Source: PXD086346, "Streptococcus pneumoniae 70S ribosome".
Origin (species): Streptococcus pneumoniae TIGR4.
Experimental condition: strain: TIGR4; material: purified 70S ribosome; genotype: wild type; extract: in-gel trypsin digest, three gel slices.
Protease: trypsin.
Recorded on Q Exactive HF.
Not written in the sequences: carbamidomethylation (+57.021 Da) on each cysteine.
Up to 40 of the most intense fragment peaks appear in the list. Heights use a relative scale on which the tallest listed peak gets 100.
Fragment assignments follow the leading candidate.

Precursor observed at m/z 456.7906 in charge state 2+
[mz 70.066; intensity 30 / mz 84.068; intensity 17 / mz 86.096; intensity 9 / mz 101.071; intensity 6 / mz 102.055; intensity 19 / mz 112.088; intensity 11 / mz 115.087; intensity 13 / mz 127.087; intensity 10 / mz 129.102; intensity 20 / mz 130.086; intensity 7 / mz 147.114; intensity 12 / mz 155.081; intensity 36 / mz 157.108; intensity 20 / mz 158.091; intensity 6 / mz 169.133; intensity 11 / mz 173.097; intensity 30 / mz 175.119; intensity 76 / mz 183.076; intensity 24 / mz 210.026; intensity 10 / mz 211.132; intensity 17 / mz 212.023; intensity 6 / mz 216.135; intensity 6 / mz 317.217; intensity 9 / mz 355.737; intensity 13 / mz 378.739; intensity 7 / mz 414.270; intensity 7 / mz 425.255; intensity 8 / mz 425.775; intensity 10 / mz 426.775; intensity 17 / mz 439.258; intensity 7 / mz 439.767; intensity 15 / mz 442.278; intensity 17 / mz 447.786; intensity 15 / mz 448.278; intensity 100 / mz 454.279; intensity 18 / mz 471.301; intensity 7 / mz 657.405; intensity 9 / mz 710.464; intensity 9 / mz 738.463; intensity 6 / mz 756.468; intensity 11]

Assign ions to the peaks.
mz,ion
175.119,y1 +R
442.278,y4 +PGL
657.405,y6 +SK
756.468,y7 +V
378.739,y7++
471.301,b4
738.463,b7 +PGL
157.108,y1-H2O
158.091,y1-NH3
425.255,y4-NH3
454.279,b4-NH3
710.464,a7
447.786,prec-H2O++
448.278,prec-NH3++
127.087,int PG-CO
155.081,int PG
216.135,int SK
70.066,Imm-P
86.096,Imm-L/I
112.088,Imm-R-NH3

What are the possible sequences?
RVSKPGLR
Confidence: 99%